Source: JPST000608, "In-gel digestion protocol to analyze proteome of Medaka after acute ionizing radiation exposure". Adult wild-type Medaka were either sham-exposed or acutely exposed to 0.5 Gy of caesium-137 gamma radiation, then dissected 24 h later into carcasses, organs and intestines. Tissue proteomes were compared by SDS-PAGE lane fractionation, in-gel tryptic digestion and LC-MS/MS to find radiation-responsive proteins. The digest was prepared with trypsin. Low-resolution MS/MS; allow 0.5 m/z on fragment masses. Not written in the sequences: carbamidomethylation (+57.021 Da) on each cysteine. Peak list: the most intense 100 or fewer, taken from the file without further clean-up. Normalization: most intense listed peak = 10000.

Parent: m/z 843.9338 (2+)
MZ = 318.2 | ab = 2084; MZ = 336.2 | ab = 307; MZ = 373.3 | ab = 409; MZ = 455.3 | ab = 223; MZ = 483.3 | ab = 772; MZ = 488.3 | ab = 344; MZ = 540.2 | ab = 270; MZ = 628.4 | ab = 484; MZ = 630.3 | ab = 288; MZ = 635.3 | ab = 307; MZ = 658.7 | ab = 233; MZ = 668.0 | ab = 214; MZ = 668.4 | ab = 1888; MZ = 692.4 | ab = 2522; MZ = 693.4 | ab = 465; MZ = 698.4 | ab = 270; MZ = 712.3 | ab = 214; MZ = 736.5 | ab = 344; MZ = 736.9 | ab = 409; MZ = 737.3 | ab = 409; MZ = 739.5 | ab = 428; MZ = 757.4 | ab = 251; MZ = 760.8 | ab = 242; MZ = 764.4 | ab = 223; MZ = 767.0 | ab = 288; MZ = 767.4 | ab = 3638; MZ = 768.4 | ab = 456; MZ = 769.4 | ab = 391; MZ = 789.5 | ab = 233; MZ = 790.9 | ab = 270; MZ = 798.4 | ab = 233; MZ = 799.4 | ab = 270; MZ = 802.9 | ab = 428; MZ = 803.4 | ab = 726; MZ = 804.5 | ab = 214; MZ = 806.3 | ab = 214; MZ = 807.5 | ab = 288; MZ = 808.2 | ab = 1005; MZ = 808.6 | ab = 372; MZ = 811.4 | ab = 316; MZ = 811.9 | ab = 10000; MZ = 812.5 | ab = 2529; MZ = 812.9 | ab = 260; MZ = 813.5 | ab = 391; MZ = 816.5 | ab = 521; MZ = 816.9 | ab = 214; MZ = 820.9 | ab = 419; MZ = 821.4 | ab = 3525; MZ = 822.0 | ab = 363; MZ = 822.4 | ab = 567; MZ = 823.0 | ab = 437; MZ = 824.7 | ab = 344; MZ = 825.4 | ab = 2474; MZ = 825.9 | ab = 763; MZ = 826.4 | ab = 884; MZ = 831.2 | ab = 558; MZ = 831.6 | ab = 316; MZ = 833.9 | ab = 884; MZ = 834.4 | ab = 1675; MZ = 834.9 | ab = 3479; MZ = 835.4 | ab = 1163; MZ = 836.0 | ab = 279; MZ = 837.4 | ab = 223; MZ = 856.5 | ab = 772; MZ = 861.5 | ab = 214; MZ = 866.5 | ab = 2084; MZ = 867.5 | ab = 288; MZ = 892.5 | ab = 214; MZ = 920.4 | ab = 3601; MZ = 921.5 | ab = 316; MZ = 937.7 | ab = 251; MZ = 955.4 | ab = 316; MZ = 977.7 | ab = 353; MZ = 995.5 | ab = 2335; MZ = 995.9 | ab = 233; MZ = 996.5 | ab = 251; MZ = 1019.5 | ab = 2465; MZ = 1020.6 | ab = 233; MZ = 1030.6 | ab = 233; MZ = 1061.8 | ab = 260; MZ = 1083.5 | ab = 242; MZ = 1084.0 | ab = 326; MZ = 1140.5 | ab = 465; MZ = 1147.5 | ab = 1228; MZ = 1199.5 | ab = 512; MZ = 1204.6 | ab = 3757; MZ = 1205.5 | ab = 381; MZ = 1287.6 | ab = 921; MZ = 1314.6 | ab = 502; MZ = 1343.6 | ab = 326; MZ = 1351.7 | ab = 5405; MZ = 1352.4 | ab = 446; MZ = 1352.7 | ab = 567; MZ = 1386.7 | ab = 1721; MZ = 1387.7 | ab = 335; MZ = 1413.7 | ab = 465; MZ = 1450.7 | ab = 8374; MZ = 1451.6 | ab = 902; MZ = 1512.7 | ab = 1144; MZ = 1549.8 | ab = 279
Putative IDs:
- HVVFGQVVEGM[Oxidation]DVVR | 99%
Theoretical neutral mass: 1685.8559 Da; Matched intensity: 57%; Bonds covered: 14 of 14; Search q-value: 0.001
Fragment assignments: y3 (373.3); y4 (488.3); y5 (635.3); y6 (692.4); y7 (821.4); y8 (920.4); y9 (1019.5); y10 (1147.5); y11 (1204.6); y12 (1351.7); y13 (1450.7); y14 (1549.8); b3 (336.2); b4 (483.3); b5 (540.2); b6 (668.4); b7 (767.4); b8 (866.5); b9 (995.5); b11 (1199.5); b12 (1314.6); b13 (1413.7); b14 (1512.7); y7-H2O (803.4); b3-H2O (318.2); a4 (455.3); prec-H2O++ (834.9); y6 isotope (693.4); b7 isotope (768.4); y7-H2O isotope (804.5); b8 isotope (867.5); y8 isotope (921.5); y9 isotope (1020.6); y11 isotope (1205.5); y13 isotope (1451.6)